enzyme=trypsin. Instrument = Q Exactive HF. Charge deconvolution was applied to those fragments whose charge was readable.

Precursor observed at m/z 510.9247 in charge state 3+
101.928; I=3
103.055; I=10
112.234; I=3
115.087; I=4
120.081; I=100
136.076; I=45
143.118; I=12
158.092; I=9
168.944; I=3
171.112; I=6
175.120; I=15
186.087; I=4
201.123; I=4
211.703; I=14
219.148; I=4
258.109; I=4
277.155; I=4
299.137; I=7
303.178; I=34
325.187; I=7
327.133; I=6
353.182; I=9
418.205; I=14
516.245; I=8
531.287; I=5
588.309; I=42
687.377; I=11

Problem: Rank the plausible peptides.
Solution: EGALYYFVGIDGAR
Probability correct: 99%

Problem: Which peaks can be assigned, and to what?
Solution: [(120.081, "immonium F"), (136.076, "immonium Y"), (588.309, "y6"), (303.178, "y3"), (175.120, "y1"), (418.205, "y4"), (143.118, "internal GI-CO"), (687.377, "y7"), (158.092, "y1-NH3"), (353.182, "b4-H2O"), (516.245, "b5-H2O"), (299.137, "internal YY-CO"), (327.133, "internal YY"), (171.112, "internal GI"), (531.287, "y5"), (258.109, "b3"), (277.155, "internal LY")]